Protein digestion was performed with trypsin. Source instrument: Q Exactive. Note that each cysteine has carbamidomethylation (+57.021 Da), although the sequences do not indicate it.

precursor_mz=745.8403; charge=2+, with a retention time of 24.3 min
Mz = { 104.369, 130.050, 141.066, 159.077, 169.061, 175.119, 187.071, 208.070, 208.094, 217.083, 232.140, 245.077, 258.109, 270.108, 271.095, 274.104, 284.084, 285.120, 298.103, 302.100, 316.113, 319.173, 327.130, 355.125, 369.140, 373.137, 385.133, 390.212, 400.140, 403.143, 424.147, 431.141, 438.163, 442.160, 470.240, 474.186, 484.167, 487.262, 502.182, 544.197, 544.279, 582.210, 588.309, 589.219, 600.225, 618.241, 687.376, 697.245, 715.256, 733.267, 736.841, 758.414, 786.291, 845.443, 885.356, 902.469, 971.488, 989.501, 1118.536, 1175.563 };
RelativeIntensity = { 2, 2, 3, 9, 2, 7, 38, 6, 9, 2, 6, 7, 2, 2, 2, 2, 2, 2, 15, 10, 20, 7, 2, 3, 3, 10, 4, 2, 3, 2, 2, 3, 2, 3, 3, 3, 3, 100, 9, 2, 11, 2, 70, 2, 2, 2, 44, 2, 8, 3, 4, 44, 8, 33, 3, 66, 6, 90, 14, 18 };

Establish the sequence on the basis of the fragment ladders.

Precursor m/z 745.8403 at 2+ works out to 1489.666 Da neutral mass.

y series | from C-terminus | start H2O + H+ (19.018):
y1 175.119: +156.101 = R
y2 232.140: +57.021 = G
y3 319.173: +87.033 = S
y4 390.212: +71.039 = A
y5 487.262: +97.050 = P
y6 588.309: +101.047 = T
y7 687.376: +99.067 = V
y8 758.414: +71.038 = A
y9 845.443: +87.029 = S
y10 902.469: +57.026 = G
y11 989.501: +87.032 = S
y12 1118.536: +129.035 = E
y13 1175.563: +57.027 = G
Gap between the last y ion and the whole peptide (MH+): 315.11 = a gap that may be E + W (this step gives no order)

b ions in order from the N-terminus, measured from a proton (1.007):
b? 187.071: +186.064 = a gap that may be W, or A + D, or E + G (this step gives no order)
b? 316.113: +129.042 = E
b? 373.137: +57.024 = G
b? 502.182: +129.045 = E
b? 733.267: +231.085 = a gap that may be A + C(+57.02) (this step gives no order)

Partial sequence: {186.064}EGESGSAVTPASGR.

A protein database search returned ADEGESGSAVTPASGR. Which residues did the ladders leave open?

AD accounts for the 186.064 gap (calc. 186.064).
Peptide mass: 1489.664 Da (calculated).

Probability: 99%
Fragment ions: a2 = 159.077, b2-H2O = 169.061, y1 = 175.119, b2 = 187.071, ES internal = 217.083, y2 = 232.140, DE internal = 245.077, GES internal = 274.104, b3-H2O = 298.103, DEG internal = 302.100, b3 = 316.113, y3 = 319.173, b4-H2O = 355.125, b4 = 373.137, y4 = 390.212, EGES internal = 403.143, DEGE internal = 431.141, y5-NH3 = 470.240, a5 = 474.186, b5-H2O = 484.167, y5 = 487.262, b5 = 502.182, y6 = 588.309, y7 = 687.376, b8-H2O = 715.256, b8 = 733.267, parent-H2O++ = 736.841, y8 = 758.414, b9-H2O = 786.291, y9 = 845.443, b10-H2O = 885.356, y10 = 902.469, y11-H2O = 971.488, y11 = 989.501, y12 = 1118.536, y13 = 1175.563